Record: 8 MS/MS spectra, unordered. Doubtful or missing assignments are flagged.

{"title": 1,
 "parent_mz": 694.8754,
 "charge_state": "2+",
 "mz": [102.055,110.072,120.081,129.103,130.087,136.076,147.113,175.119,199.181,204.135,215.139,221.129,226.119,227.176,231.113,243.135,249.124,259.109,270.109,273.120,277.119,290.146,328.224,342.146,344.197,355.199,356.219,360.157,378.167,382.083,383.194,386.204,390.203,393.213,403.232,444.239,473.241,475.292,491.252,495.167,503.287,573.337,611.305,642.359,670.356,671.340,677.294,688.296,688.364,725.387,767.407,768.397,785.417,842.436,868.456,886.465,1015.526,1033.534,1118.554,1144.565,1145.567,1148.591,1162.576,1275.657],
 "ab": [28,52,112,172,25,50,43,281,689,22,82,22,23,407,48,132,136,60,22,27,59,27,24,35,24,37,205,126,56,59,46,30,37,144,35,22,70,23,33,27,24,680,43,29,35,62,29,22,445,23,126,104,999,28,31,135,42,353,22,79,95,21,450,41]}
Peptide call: IIEFTPN[Deamidated]GIIDR
Estimated probability: 0.99
Backbone bonds with an ion: 10 of 11
Interpreted peaks: [(102.055, "E immonium"), (120.081, "F immonium"), (175.119, "y1"), (199.181, "a2"), (215.139, "IE-CO internal"), (221.129, "FT-CO internal"), (227.176, "b2"), (231.113, "FT-H2O internal"), (243.135, "IE internal"), (249.124, "FT internal"), (259.109, "EF-H2O internal"), (270.109, "PN[Deamidated]G internal"), (273.120, "y2-NH3"), (277.119, "EF internal"), (290.146, "y2"), (328.224, "a3"), (356.219, "b3"), (360.157, "EFT-H2O internal"), (378.167, "EFT internal"), (383.194, "PN[Deamidated]GI internal"), (386.204, "y3-NH3"), (390.203, "IEF internal"), (393.213, "y7 2+"), (403.232, "y3"), (475.292, "a4"), (491.252, "IEFT internal"), (503.287, "b4"), (573.337, "y5"), (611.305, "PN[Deamidated]GIID internal"), (670.356, "y6-H2O"), (671.340, "y6-NH3"), (688.364, "y6"), (767.407, "y7-H2O"), (768.397, "y7-NH3"), (785.417, "y7"), (868.456, "y8-H2O"), (886.465, "y8"), (1015.526, "y9-H2O"), (1033.534, "y9"), (1144.565, "y10-H2O"), (1145.567, "y10-H2O iso1"), (1162.576, "y10"), (1275.657, "y11")]

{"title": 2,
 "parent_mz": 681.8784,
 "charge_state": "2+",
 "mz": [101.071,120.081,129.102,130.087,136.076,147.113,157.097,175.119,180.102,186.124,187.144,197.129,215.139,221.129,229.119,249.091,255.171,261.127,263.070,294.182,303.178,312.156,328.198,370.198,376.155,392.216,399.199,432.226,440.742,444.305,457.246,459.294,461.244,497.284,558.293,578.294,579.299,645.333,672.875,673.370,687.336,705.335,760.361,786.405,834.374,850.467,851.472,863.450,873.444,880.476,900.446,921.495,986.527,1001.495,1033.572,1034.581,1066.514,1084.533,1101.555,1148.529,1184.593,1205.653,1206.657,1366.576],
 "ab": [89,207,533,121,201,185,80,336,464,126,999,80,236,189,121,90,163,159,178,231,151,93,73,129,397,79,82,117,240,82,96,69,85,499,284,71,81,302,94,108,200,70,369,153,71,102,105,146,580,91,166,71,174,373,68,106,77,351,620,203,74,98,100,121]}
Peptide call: [Acetyl]-VLDKM[Oxidation]LN[Deamidated]LN[Deamidated]IK with an M+2 precursor
Estimated probability: 0.99
Backbone bonds with an ion: 8 of 10
Interpreted peaks: [(129.102, "y1-H2O"), (130.087, "y1-NH3"), (147.113, "y1"), (255.171, "b2"), (370.198, "b3"), (376.155, "M[Oxidation]LN[Deamidated] internal"), (645.333, "b5"), (863.450, "y7"), (873.444, "b7"), (986.527, "b8"), (1084.533, "b9-NH3"), (1101.555, "b9")]

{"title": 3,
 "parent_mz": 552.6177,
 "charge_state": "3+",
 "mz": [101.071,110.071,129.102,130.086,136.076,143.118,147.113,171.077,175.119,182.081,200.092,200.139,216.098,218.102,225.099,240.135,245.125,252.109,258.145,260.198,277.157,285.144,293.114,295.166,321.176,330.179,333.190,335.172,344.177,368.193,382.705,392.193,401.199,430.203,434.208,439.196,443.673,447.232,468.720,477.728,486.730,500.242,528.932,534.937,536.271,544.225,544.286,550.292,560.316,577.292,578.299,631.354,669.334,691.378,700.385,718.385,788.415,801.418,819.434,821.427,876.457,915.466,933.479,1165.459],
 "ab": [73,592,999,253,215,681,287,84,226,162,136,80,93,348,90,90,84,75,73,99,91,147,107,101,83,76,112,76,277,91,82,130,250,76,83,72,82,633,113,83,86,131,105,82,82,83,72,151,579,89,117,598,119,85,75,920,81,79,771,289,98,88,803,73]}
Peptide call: not identified

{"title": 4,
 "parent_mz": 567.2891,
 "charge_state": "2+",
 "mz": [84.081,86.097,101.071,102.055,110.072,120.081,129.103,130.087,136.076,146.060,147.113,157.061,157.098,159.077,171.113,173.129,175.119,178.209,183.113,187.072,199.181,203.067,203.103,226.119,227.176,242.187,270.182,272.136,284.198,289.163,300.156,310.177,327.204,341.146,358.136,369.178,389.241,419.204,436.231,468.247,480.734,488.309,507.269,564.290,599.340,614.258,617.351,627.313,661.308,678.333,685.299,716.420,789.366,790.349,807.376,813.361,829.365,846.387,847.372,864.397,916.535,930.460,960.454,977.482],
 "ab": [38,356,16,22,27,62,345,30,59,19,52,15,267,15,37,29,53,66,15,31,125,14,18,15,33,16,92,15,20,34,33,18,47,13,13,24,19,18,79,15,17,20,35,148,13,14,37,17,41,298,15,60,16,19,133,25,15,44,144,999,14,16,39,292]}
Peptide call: [Acetyl]-LIGENGAFNR with an M+1 precursor
Estimated probability: 0.90
Backbone bonds with an ion: 9 of 9
Interpreted peaks: [(86.097, "L/I immonium"), (102.055, "E immonium"), (120.081, "F immonium"), (159.077, "GE-CO internal"), (171.113, "IG internal"), (175.119, "y1"), (187.072, "GE internal"), (272.136, "y2-NH3"), (289.163, "y2"), (300.156, "IGE internal"), (358.136, "GENG internal"), (419.204, "y3-NH3"), (436.231, "y3"), (480.734, "y9-NH3 2+"), (507.269, "y4"), (564.290, "y5"), (661.308, "y6-NH3"), (678.333, "y6"), (789.366, "y7-H2O"), (790.349, "y7-NH3"), (807.376, "y7"), (846.387, "y8-H2O"), (847.372, "y8-NH3"), (864.397, "y8"), (960.454, "y9-NH3"), (977.482, "y9")]

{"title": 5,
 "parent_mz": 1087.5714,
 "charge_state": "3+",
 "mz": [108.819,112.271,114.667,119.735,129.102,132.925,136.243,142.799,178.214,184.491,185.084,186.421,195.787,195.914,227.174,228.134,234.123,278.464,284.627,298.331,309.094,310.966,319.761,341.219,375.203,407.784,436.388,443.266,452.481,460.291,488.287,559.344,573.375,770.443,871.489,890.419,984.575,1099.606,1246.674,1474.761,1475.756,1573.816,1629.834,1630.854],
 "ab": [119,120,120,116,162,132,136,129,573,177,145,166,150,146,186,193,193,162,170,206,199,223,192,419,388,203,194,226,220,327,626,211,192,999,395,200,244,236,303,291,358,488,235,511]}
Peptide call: not identified

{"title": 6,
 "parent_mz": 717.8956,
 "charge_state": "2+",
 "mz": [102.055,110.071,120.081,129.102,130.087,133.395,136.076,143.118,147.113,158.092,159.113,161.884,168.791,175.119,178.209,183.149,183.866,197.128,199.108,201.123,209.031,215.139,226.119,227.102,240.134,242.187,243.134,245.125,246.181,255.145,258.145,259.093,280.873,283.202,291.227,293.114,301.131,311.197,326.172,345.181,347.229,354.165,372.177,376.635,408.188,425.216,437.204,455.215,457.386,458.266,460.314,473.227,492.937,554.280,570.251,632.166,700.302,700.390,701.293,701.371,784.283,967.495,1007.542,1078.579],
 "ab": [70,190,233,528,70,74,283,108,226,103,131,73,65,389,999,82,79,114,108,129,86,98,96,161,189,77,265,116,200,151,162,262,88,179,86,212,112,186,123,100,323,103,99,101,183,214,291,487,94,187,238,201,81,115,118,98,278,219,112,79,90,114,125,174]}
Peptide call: none found

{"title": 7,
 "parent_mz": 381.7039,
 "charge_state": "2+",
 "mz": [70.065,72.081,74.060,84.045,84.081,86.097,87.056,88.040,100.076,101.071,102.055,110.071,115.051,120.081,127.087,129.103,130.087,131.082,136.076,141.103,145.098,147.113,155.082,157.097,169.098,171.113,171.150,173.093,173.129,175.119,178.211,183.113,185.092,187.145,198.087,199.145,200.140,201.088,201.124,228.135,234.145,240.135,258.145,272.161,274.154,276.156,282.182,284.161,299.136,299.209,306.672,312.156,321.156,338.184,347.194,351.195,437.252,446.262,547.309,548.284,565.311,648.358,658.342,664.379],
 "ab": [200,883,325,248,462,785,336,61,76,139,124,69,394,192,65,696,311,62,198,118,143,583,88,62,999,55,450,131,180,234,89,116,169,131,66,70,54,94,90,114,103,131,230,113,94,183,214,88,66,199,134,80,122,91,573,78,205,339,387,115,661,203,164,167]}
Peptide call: [Acetyl]-ATTVAEK with an M+1 precursor
Estimated probability: 0.90
Backbone bonds with an ion: 6 of 6
Interpreted peaks: [(72.081, "V immonium"), (74.060, "T immonium"), (84.045, "E-H2O immonium"), (84.081, "K-NH3 immonium"), (102.055, "E immonium"), (129.103, "y1-H2O"), (130.087, "y1-NH3"), (147.113, "y1"), (258.145, "y2-H2O"), (272.161, "TVA internal"), (276.156, "y2"), (347.194, "y3"), (446.262, "y4"), (547.309, "y5"), (648.358, "y6")]

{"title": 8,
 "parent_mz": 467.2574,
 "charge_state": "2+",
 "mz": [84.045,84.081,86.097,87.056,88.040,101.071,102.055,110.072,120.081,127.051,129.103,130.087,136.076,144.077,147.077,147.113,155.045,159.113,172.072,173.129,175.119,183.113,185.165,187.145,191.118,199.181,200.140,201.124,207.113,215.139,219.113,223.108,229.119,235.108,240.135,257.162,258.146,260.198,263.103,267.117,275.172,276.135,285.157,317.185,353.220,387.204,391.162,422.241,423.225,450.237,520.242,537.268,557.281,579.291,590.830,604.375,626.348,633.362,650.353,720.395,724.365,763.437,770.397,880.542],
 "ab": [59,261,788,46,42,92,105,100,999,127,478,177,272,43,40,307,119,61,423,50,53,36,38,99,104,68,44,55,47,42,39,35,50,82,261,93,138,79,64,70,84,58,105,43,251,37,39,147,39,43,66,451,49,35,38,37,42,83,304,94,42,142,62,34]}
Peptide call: [Acetyl]-QIINFEK
Estimated probability: 0.99
Backbone bonds with an ion: 5 of 6
Interpreted peaks: [(84.045, "E-H2O immonium"), (84.081, "K-NH3 immonium"), (86.097, "L/I immonium"), (87.056, "N immonium"), (101.071, "Q immonium"), (102.055, "E immonium"), (120.081, "F immonium"), (129.103, "y1-H2O"), (130.087, "y1-NH3"), (147.113, "y1"), (258.146, "y2-H2O"), (391.162, "NFE internal"), (423.225, "y3"), (520.242, "y4-NH3"), (537.268, "y4"), (650.353, "y5"), (763.437, "y6")]

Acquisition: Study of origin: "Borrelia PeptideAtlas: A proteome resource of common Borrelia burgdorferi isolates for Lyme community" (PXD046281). In terms of species, the sample is from Borreliella burgdorferi. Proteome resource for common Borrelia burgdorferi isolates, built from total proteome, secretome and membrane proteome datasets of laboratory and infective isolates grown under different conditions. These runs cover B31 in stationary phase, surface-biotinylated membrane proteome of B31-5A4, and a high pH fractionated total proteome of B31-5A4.